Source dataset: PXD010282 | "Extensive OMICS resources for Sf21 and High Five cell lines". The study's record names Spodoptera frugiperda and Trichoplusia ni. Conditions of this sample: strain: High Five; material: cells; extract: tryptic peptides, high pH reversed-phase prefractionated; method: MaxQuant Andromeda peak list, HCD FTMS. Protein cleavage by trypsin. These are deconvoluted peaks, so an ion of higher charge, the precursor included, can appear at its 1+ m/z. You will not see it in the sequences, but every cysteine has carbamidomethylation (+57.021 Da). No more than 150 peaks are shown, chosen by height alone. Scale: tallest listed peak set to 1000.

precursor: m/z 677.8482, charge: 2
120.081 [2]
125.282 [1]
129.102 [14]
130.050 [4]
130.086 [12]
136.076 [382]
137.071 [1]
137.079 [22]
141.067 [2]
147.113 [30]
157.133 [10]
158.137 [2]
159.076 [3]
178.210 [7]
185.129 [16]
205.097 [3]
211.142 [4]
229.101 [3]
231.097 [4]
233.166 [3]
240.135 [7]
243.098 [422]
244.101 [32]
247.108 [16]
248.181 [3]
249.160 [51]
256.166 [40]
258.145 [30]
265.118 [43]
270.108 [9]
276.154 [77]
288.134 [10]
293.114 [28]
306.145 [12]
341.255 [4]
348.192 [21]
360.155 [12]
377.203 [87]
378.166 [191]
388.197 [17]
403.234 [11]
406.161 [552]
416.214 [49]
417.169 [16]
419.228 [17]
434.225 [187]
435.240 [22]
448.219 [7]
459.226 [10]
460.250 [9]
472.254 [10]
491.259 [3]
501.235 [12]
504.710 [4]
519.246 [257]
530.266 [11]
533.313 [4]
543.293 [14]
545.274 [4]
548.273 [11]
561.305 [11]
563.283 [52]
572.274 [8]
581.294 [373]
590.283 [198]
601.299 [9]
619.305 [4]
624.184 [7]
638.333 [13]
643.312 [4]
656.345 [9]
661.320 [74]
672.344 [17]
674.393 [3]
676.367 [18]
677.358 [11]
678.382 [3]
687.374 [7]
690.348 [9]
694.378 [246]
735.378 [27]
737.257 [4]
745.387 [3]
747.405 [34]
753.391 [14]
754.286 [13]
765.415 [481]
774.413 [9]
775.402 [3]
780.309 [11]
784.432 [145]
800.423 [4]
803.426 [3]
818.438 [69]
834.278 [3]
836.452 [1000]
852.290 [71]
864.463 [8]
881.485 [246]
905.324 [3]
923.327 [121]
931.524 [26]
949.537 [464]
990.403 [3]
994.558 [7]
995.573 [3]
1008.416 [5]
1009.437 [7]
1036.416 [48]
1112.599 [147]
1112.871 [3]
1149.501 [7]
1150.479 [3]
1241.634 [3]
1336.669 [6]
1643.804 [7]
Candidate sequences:
1) (+42.01)-AEYLAAIFGTEK	99%
Formula: C63H95N13O20 | Bonds covered: 11 of 11 | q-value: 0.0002 | Residues whose order the peaks leave open: none
Labelled peaks:
immonium F	120.081
y1-H2O	129.102
y1-NH3	130.086
immonium Y	136.076
immonium Y M+1	137.079
internal GT-H2O	141.067
y1	147.113
internal LA-CO	157.133
internal LA-CO M+1	158.137
internal GT	159.076
internal LA	185.129
internal FG	205.097
internal TE	231.097
b2	243.098
b2 M+1	244.101
internal LAA	256.166
y2-H2O	258.145
internal EY-CO	265.118
y2	276.154
internal FGT-H2O	288.134
internal EY	293.114
internal FGT	306.145
internal YLA	348.192
y3	377.203
a3	378.166
internal AAIF	403.234
b3	406.161
y4-H2O	416.214
internal YLAA	419.228
y4	434.225
b4-H2O	501.235
b4	519.246
y5-H2O	563.283
b5-H2O	572.274
y5	581.294
b5	590.283
b6-H2O	643.312
b6	661.320
y6	694.378
y7-H2O	747.405
y7	765.415
y8-H2O	818.438
y8	836.452
y9-H2O	931.524
y9	949.537
y10	1112.599
y11	1241.634